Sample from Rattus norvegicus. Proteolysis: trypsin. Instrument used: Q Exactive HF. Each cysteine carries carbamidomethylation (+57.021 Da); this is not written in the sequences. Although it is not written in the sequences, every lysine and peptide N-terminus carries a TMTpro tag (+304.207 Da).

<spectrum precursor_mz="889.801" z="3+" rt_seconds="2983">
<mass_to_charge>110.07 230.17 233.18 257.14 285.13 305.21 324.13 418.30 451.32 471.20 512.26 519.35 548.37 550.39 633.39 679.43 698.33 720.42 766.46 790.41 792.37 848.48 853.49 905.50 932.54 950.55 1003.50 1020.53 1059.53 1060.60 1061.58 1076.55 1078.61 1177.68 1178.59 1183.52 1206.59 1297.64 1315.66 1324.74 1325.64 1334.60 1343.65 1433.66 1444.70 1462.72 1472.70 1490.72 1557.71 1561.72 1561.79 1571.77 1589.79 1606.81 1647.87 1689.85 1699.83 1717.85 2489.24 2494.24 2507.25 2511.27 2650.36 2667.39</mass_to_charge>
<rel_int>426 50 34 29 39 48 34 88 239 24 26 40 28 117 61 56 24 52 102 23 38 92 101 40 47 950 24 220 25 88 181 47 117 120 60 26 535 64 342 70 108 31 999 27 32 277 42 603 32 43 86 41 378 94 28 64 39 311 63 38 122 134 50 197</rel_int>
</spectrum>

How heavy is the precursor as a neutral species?
Multiplying (m/z − 1.00728) by 3 gives a neutral mass of 2666.381 Da.

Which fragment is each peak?
| m/z | ion |
|---|---|
| 451.32 | y1 |
| 550.39 | y2 |
| 679.43 | y3 |
| 766.46 | y4 |
| 853.49 | y5 |
| 950.55 | y6 |
| 1078.61 | y7 |
| 1177.68 | y8 |
| 1324.74 | y9 |
| 1647.87 | y12 |
| 418.30 | b1 |
| 519.35 | b2 |
| 633.39 | b3 |
| 720.42 | b4 |
| 848.48 | b5 |
| 905.50 | b6 |
| 1020.53 | b7 |
| 1206.59 | b9 |
| 1343.65 | b10 |
| 1490.72 | b11 |
| 1589.79 | b12 |
| 1717.85 | b13 |
| 932.54 | y6-H2O |
| 1060.60 | y7-H2O |
| 1061.58 | y7-NH3 |
| 1003.50 | b7-NH3 |
| 1325.64 | b10-H2O |
| 1472.70 | b11-H2O |
| 1571.77 | b12-H2O |
| 1699.83 | b13-H2O |
| 1178.59 | a9 |
| 1315.66 | a10 |
| 1462.72 | a11 |
| 1561.79 | a12 |
| 1689.85 | a13 |
| 2667.39 | parent |
| 257.14 | internal-HF-CO |
| 285.13 | internal-HF |
| 324.13 | internal-GEH |
| 471.20 | internal-GEHF |
| 512.26 | internal-HFVQ |
| 110.07 | imm H |
| 305.21 | tag ion |

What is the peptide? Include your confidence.
LTNSQGDGEHFVQPSSEVK
Match confidence: very high

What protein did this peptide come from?
Cilia- and flagella-associated protein 36 (Cfap36, Q4V8E4), residues 198 to 216.

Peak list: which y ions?
y1, y2, y3, y4, y5, y6, y7, y8, y9 and y12.

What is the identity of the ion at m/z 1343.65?
The m/z 1343.65 peak is b10, meaning the first 10 residues (LTNSQGDGEH), charge 1+.

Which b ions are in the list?
b1, b2, b3, b4, b5, b6, b7, b9, b10, b11, b12 and b13.